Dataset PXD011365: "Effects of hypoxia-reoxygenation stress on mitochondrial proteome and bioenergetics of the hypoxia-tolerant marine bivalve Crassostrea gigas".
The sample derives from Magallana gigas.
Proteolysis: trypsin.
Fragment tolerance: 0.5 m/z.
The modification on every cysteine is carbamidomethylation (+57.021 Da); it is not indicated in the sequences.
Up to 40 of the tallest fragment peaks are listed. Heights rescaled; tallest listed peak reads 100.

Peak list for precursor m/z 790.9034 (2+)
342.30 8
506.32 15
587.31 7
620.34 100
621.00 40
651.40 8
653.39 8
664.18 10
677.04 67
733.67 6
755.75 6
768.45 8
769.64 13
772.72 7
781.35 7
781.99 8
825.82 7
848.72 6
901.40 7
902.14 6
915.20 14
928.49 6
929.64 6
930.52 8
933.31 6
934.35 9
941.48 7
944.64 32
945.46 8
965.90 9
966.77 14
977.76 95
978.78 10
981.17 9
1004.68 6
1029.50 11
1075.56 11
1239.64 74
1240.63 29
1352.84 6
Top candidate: DILPLNFDFPFDK
Probability: 99%
Theoretical neutral mass: 1579.7922 Da; Matched intensity: 50%; Cleavages seen: 7 of 12; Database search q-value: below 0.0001; Observed mass: 1579.792 Da; Residues the ladder does not order: P4-L5, N6-F7, P10-K13
Interpreted peaks: 506.32 y4; 653.39 y5; 768.45 y6; 1029.50 y8; 1239.64 y10; 620.34 y10^2+; 1352.84 y11; 677.04 y11^2+; 733.67 y12^2+; 342.30 b3; 928.49 b8; 1075.56 b9; 781.99 parent-H2O^2+; 1240.63 y10 13C